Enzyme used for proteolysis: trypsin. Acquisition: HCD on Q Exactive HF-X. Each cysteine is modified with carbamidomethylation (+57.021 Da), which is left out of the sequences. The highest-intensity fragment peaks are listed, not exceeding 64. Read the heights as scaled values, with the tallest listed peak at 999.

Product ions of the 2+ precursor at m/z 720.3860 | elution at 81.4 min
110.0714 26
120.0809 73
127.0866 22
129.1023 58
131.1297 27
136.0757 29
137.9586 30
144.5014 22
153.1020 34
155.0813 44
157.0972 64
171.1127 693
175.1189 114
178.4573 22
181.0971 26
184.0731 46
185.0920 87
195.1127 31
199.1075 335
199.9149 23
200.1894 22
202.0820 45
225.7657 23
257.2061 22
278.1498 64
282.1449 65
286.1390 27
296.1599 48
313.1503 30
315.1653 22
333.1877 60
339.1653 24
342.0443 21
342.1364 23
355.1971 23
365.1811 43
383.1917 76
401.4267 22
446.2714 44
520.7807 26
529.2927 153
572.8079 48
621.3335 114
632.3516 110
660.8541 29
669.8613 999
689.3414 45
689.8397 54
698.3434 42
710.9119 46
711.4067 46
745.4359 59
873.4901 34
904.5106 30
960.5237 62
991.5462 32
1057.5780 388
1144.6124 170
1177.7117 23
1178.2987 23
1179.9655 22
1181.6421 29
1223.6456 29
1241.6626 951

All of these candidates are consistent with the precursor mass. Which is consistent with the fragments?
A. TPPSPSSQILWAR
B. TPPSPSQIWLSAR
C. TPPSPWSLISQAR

(B)

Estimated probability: 0.99
Fragment matches: 157.0972 int(PS-CO) | 171.1127 a2 | 175.1189 y1 | 181.0971 b2-H2O | 185.0920 int(PS) | 195.1127 int(PP) | 199.1075 b2 | 278.1498 b3-H2O | 282.1449 int(PPS) | 296.1599 b3 | 313.1503 int(PSQ) | 333.1877 y3 | 355.1971 a4 | 365.1811 b4-H2O | 383.1917 b4 | 446.2714 y4 | 520.7807 y9-NH3²⁺ | 529.2927 y9²⁺ | 572.8079 y10²⁺ | 621.3335 y11²⁺ | 632.3516 y5 | 660.8541 y12-H2O²⁺ | 669.8613 y12²⁺ | 745.4359 y6 | 873.4901 y7 | 960.5237 y8 | 1057.5780 y9 | 1144.6124 y10 | 1223.6456 y11-H2O | 1241.6626 y11